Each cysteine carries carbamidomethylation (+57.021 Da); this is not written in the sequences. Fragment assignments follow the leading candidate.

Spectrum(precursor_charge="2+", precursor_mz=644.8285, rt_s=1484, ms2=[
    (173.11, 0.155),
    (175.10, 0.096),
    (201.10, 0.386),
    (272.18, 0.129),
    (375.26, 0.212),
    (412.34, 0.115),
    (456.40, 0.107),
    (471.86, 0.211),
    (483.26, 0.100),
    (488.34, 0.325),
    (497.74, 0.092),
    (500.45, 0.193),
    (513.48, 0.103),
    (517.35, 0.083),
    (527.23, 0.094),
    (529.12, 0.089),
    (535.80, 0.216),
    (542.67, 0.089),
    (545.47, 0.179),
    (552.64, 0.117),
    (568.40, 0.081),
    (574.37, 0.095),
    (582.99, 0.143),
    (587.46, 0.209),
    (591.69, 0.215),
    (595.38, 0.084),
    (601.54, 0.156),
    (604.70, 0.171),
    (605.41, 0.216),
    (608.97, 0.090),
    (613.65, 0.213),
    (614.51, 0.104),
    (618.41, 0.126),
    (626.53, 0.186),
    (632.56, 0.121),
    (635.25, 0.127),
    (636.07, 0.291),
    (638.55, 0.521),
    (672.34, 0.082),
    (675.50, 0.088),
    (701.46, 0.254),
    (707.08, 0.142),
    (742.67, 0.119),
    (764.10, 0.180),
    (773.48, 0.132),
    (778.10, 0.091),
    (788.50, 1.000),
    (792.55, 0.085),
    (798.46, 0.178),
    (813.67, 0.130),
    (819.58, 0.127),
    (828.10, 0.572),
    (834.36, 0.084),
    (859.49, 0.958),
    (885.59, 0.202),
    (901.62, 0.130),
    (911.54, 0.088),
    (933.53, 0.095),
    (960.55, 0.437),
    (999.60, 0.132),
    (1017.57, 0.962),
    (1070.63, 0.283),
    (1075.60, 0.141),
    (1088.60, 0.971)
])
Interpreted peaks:
173.11,a2+
175.10,y1+
201.10,b2+
272.18,b3+
375.26,y3+
483.26,b6-H2O+
488.34,y4+
587.46,y5+
636.07,precursor-H2O++
701.46,y6+
788.50,y7+
859.49,y8+
960.55,y9+
999.60,y10-H2O+
1017.57,y10+
1070.63,y11-H2O+
1088.60,y11+
Proposed sequence: AEAGTASNVIAER (prob. 99%)
PTMs: none
Monoisotopic mass: 1287.6419 Da
Share of listed intensity explained: 50%
Cleavages seen: 10 of 12
Residues the ladder does not order: A1-E2, A11-E12

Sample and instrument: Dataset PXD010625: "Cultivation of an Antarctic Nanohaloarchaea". Sample details: run type: fraction series; organism: Candidatus Nanohaloarchaeum antarcticus with Halorubrum lacusprofundi (enrichment co-culture); material: cells (whole cell protein extract); extract: SDS-PAGE gel slice, in-gel trypsin digest; fraction: gel slice 52-95 kDa. Digestion: trypsin. Which instrument? Orbitrap Fusion Lumos. The fragment scans are low resolution (about ±0.5 m/z).